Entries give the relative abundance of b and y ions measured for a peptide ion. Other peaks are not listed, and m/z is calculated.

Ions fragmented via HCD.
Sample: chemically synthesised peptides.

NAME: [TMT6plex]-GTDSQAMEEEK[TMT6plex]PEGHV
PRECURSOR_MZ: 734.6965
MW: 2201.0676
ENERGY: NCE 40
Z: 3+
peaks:
255.145 [0.360] [y2+]
287.192 [0.080] [b1+]
312.167 [0.200] [y3+]
388.239 [0.110] [b2+]
441.209 [0.030] [y4+]
503.266 [1.000] [b3+]
538.262 [0.250] [y5+]
590.298 [0.400] [b4+]
718.357 [0.820] [b5+]
789.394 [0.680] [b6+]
832.914 [0.160] [b11++]
895.520 [0.100] [y6+]
920.435 [0.180] [b7+]
945.961 [0.070] [b13++]
974.472 [0.030] [b14++]
1024.562 [0.040] [y7+]
1049.477 [0.170] [b8+]
1153.605 [0.050] [y8+]
1178.520 [0.100] [b9+]
1307.562 [0.110] [b10+]

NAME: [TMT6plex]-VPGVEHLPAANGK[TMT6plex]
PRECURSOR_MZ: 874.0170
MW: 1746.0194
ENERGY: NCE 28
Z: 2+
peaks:
329.239 [0.680] [b1+]
376.276 [0.030] [y1+]
426.291 [0.010] [b2+]
433.297 [0.050] [y2+]
483.313 [0.020] [b3+]
518.809 [0.020] [y8++]
547.340 [0.060] [y3+]
582.381 [0.070] [b4+]
618.377 [0.040] [y4+]
689.414 [0.020] [y5+]
709.901 [1.000] [y12++]
711.424 [0.110] [b5+]
786.467 [0.740] [y6+]
848.483 [0.140] [b6+]
899.551 [0.120] [y7+]
961.567 [0.300] [b7+]
1036.610 [0.100] [y8+]
1165.653 [0.060] [y9+]
1314.737 [0.020] [b11+]
1418.795 [0.450] [y12+]

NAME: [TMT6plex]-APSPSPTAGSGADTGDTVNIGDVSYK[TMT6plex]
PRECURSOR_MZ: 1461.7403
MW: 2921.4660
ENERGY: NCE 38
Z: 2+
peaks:
301.207 [1.000] [b1+]
376.276 [0.690] [y1+]
398.260 [0.130] [b2+]
485.292 [0.530] [b3+]
539.339 [0.470] [y2+]
626.371 [0.780] [y3+]
669.377 [0.450] [b5+]
725.440 [0.940] [y4+]
840.466 [0.170] [y5+]
867.477 [0.210] [b7+]
897.488 [0.800] [y6+]
938.514 [0.200] [b8+]
995.536 [0.110] [b9+]
1010.572 [0.240] [y7+]
1082.568 [0.070] [b10+]
1124.615 [0.370] [y8+]
1127.555 [0.050] [y21++]
1139.589 [0.070] [b11+]
1210.627 [0.090] [b12+]
1219.598 [0.060] [y23++]
1223.683 [0.090] [y9+]
1311.640 [0.060] [y25++]
1324.731 [0.230] [y10+]
1325.653 [0.200] [b13+]
1426.701 [0.040] [b14+]
1439.758 [0.060] [y11+]
1496.779 [0.100] [y12+]
1597.827 [0.100] [y13+]
1598.750 [0.080] [b16+]
1712.854 [0.030] [y14+]
1783.891 [0.030] [y15+]

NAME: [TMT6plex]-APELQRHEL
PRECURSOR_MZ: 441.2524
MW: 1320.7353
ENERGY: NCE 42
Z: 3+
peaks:
132.102 [0.090] [y1+]
301.207 [1.000] [b1+]
398.203 [0.050] [y3+]
398.260 [0.080] [b2+]
462.777 [0.210] [b6++]
527.303 [0.410] [b3+]
531.306 [0.030] [b7++]
554.305 [0.040] [y4+]
640.387 [0.080] [b4+]
682.363 [0.090] [y5+]
768.445 [0.050] [b5+]
795.447 [0.030] [y6+]

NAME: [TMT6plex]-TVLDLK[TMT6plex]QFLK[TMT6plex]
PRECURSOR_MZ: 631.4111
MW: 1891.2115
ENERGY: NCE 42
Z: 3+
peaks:
331.218 [0.480] [b1+]
376.276 [1.000] [y1+]
430.286 [0.400] [b2+]
489.360 [0.360] [y2+]
543.370 [0.200] [b3+]
561.376 [0.160] [y5++]
564.873 [0.240] [b6++]
617.918 [0.890] [y6++]
628.903 [0.260] [b7++]
636.428 [0.390] [y3+]
658.397 [0.970] [b4+]
675.431 [0.170] [y7++]
702.437 [0.140] [b8++]
731.974 [0.150] [y8++]
758.979 [0.120] [b9++]
764.487 [0.300] [y4+]
771.481 [0.170] [b5+]
781.508 [0.170] [y9++]
1349.856 [0.070] [y7+]

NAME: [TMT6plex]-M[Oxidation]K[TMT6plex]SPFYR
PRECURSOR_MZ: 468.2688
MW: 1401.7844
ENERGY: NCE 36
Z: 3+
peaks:
175.119 [1.000] [y1+]
291.655 [0.020] [y4++]
338.182 [0.070] [y2+]
367.735 [0.050] [b2++]
377.206 [0.020] [b1+]
411.251 [0.150] [b3++]
485.251 [0.030] [y3+]
513.800 [0.610] [y6++]
533.312 [0.180] [b5++]
582.303 [0.410] [y4+]
614.844 [0.040] [b6++]
669.336 [0.180] [y5+]

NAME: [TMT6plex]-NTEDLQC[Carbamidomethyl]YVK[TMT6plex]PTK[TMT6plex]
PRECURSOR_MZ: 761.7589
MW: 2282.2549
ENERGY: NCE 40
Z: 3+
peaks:
344.213 [0.250] [b1+]
376.276 [0.420] [y1+]
445.261 [0.120] [b2+]
466.321 [0.080] [y4++]
477.323 [0.150] [y2+]
515.855 [0.040] [y5++]
574.303 [0.110] [b3+]
574.376 [0.960] [y3+]
597.387 [0.030] [y6++]
677.402 [0.040] [y7++]
689.330 [1.000] [b4+]
797.973 [0.030] [y9++]
802.414 [0.290] [b5+]
855.450 [0.080] [b10++]
930.473 [0.290] [b6+]
931.634 [0.150] [y4+]
1030.703 [0.060] [y5+]
1090.504 [0.210] [b7+]
1193.766 [0.020] [y6+]
1253.567 [0.110] [b8+]
1352.635 [0.120] [b9+]

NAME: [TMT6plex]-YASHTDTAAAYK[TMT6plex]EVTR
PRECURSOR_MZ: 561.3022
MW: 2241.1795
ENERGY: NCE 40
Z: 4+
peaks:
175.119 [0.310] [y1+]
276.167 [0.040] [y2+]
344.684 [0.210] [b4++]
375.235 [0.100] [y3+]
393.234 [0.180] [b1+]
395.208 [0.120] [b5++]
431.271 [0.030] [y5++]
452.722 [0.230] [b6++]
464.271 [0.400] [b2+]
503.246 [0.080] [b7++]
504.278 [0.050] [y4+]
512.803 [0.100] [y6++]
538.764 [0.040] [b8++]
548.322 [0.160] [y7++]
551.303 [1.000] [b3+]
574.283 [0.040] [b9++]
583.840 [0.300] [y8++]
617.325 [0.020] [y15+++]
619.359 [0.290] [y9++]
669.883 [0.390] [y10++]
688.362 [0.100] [b4+]
690.030 [0.020] [b15+++]
727.396 [0.300] [y11++]
777.920 [0.240] [y12++]
861.536 [0.020] [y5+]
1024.599 [0.040] [y6+]
1095.636 [0.060] [y7+]
1166.673 [0.050] [y8+]
1237.710 [0.020] [y9+]

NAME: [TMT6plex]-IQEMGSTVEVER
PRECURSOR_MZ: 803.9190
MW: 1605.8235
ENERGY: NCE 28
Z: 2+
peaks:
175.119 [1.000] [y1+]
343.254 [1.000] [b1+]
403.230 [0.500] [y3+]
600.355 [0.500] [b3+]

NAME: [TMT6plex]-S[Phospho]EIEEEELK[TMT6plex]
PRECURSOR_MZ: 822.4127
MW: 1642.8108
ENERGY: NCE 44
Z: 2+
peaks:
376.276 [1.000] [y1+]
397.169 [0.190] [b1+]
489.360 [0.470] [y2+]
526.211 [0.060] [b2+]
618.402 [0.200] [y3+]
639.295 [0.070] [b3+]
747.445 [0.170] [y4+]
876.488 [0.150] [y5+]
1005.530 [0.090] [y6+]

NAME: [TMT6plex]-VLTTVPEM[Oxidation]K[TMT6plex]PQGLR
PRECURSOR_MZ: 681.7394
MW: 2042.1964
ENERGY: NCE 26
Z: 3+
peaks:
175.119 [0.400] [y1+]
329.239 [0.800] [b1+]
442.323 [0.400] [b2+]
537.818 [0.600] [y7++]
543.370 [0.200] [b3+]
570.336 [0.400] [y5+]
644.418 [0.400] [b4+]
650.866 [1.000] [y9++]
737.441 [0.600] [b9++]
743.486 [0.800] [b5+]
801.448 [0.400] [y12++]
857.990 [1.000] [y13++]
935.050 [0.400] [b13++]
969.582 [0.400] [b7+]
1300.724 [0.200] [y9+]

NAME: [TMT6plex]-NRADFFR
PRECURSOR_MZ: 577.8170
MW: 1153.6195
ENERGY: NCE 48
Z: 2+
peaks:
175.119 [1.000] [y1+]
322.187 [0.070] [y2+]
343.693 [0.400] [b4++]
344.213 [0.120] [b1+]
417.227 [0.020] [b5++]
469.256 [0.490] [y3+]
490.761 [0.020] [b6++]
500.314 [0.060] [b2+]
571.351 [0.040] [b3+]
584.283 [0.030] [y4+]
655.320 [0.060] [y5+]
686.378 [0.200] [b4+]
833.447 [0.020] [b5+]

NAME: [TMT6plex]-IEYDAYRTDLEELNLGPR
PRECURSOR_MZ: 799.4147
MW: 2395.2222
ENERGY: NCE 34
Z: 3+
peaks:
175.119 [0.030] [y1+]
329.193 [0.100] [y3+]
343.254 [0.140] [b1+]
442.277 [0.060] [y4+]
472.297 [0.130] [b2+]
556.320 [0.030] [y5+]
570.798 [0.120] [b7++]
635.360 [0.040] [b3+]
669.404 [0.180] [y6+]
678.835 [0.460] [b9++]
735.377 [0.040] [b10++]
750.387 [0.640] [b4+]
798.447 [0.170] [y7+]
821.424 [0.240] [b5+]
823.928 [1.000] [y14++]
864.420 [0.290] [b12++]
881.442 [0.030] [y15++]
920.962 [0.120] [b13++]
927.489 [0.120] [y8+]
962.974 [0.120] [y16++]
977.983 [0.250] [b14++]
984.488 [0.090] [b6+]
1027.495 [0.150] [y17++]
1034.525 [0.050] [b15++]
1040.573 [0.380] [y9+]
1063.036 [0.090] [b16++]
1111.562 [0.100] [b17++]
1155.600 [0.100] [y10+]
1256.648 [0.210] [y11+]

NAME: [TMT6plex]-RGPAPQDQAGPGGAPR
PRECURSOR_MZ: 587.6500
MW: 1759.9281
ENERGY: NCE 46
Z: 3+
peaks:
172.108 [0.040] [y3++]
175.119 [0.170] [y1+]
193.639 [0.040] [b1++]
222.150 [0.060] [b2++]
229.130 [0.040] [y5++]
270.676 [0.050] [b3++]
272.172 [0.180] [y2+]
277.656 [0.110] [y6++]
306.195 [0.110] [b4++]
343.209 [0.050] [y3+]
354.721 [0.120] [b5++]
386.271 [0.100] [b1+]
400.230 [0.110] [y4+]
418.751 [0.190] [b6++]
443.293 [0.030] [b2+]
457.252 [0.370] [y5+]
476.264 [1.000] [b7++]
540.293 [0.180] [b8++]
554.305 [0.290] [y6+]
575.812 [0.060] [b9++]
604.323 [0.170] [b10++]
611.302 [0.390] [y13++]
681.360 [0.050] [b12++]
682.363 [0.290] [y8+]
708.435 [0.030] [b5+]
709.871 [0.020] [b13++]
810.422 [0.200] [y9+]
836.494 [0.030] [b6+]
925.449 [0.110] [y10+]
951.521 [0.160] [b7+]
1053.507 [0.040] [y11+]
1079.579 [0.030] [b8+]
1150.560 [0.050] [y12+]
1207.638 [0.030] [b10+]
1375.671 [0.010] [y15+]